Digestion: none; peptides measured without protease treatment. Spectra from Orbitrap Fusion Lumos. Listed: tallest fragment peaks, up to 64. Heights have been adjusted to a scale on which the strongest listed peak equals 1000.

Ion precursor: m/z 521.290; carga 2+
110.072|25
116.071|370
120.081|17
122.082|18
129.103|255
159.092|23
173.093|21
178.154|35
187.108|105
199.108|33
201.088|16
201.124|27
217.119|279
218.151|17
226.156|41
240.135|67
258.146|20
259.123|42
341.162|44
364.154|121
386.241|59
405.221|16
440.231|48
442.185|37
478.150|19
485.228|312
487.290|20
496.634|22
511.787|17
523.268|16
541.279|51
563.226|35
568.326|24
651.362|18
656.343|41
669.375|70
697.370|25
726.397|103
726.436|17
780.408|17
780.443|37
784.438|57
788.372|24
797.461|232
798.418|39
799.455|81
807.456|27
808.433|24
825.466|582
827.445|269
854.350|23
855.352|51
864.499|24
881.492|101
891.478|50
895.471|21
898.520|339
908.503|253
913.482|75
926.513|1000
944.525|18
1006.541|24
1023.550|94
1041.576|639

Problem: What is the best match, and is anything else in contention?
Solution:
  KEKPGWVTP - 95%

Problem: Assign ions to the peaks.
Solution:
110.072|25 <n/a>
116.071|370 <y1>
120.081|17 <n/a>
122.082|18 <n/a>
129.103|255 <n/a>
159.092|23 <immonium W>
173.093|21 <n/a>
178.154|35 <n/a>
187.108|105 <n/a>
199.108|33 <y2-H2O>
201.088|16 <n/a>
201.124|27 <internal-VT>
217.119|279 <y2>
218.151|17 <n/a>
226.156|41 <internal-KP>
240.135|67 <b2-H2O>
258.146|20 <b2>
259.123|42 <n/a>
341.162|44 <internal-PGW>
364.154|121 <n/a>
386.241|59 <b3>
405.221|16 <n/a>
440.231|48 <internal-PGWV>
442.185|37 <n/a>
478.150|19 <n/a>
485.228|312 <n/a>
487.290|20 <n/a>
496.634|22 <n/a>
511.787|17 <n/a>
523.268|16 <n/a>
541.279|51 <y5-H2O>
563.226|35 <n/a>
568.326|24 <n/a>
651.362|18 <n/a>
656.343|41 <y6>
669.375|70 <n/a>
697.370|25 <n/a>
726.397|103 <b6>
726.436|17 <n/a>
780.408|17 <n/a>
780.443|37 <n/a>
784.438|57 <y7>
788.372|24 <n/a>
797.461|232 <n/a>
798.418|39 <n/a>
799.455|81 <n/a>
807.456|27 <b7-H2O>
808.433|24 <b7-NH3>
825.466|582 <b7>
827.445|269 <n/a>
854.350|23 <n/a>
855.352|51 <n/a>
864.499|24 <n/a>
881.492|101 <n/a>
891.478|50 <n/a>
895.471|21 <y8-H2O>
898.520|339 <a8>
908.503|253 <b8-H2O>
913.482|75 <y8>
926.513|1000 <b8>
944.525|18 <n/a>
1006.541|24 <n/a>
1023.550|94 <n/a>
1041.576|639 <prec>

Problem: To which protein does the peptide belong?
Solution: PAK4-inhibitor INKA2 (INKA2, Q9NTI7), residues 227 to 235.

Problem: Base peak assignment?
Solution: The annotation at m/z 926.513 is b8, which stands for the first 8 residues (KEKPGWVT), charge 1+.

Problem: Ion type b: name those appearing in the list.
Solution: b2, b3, b6, b7 and b8.

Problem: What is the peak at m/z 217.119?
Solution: m/z 217.119 is assigned as y2, that is, the last 2 residues (TP), charge 1+.